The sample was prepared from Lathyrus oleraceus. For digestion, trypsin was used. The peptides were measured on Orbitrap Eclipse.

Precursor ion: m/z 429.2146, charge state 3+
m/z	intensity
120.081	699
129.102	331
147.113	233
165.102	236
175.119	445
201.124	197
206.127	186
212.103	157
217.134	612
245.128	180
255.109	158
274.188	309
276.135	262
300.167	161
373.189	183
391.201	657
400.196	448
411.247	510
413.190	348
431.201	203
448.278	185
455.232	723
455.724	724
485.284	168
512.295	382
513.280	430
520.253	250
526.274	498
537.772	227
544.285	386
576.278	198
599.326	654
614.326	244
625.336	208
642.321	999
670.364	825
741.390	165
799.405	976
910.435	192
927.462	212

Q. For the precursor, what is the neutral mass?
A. M = (m/z − 1.00728) × 3 = 1284.622 Da.

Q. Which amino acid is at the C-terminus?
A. R (arginine).

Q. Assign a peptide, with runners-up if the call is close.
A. {"GGPFQEASTHVR": 0.99}

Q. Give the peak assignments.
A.
120.081: imm F
175.119: y1
206.127: y3(2+)
212.103: b3
217.134: internal PF-28
245.128: internal PF
274.188: y2
276.135: internal FQ
300.167: y5(2+)
373.189: internal PFQ
391.201: y7-18(2+)
411.247: y3
455.232: y8-18(2+)
455.724: y8-17(2+)
512.295: y4
537.772: y9(2+)
599.326: y5
670.364: y6
799.405: y7
910.435: y8-17
927.462: y8

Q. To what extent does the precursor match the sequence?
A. Error +0.7 ppm vs. calculated m/z 429.2143.

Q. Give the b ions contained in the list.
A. b3.

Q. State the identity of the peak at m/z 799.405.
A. m/z 799.405, ion y7, the last 7 residues (EASTHVR), charge 1+.

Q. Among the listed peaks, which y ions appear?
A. y1, y2, y3, y4, y5, y6, y7, y8 and y9.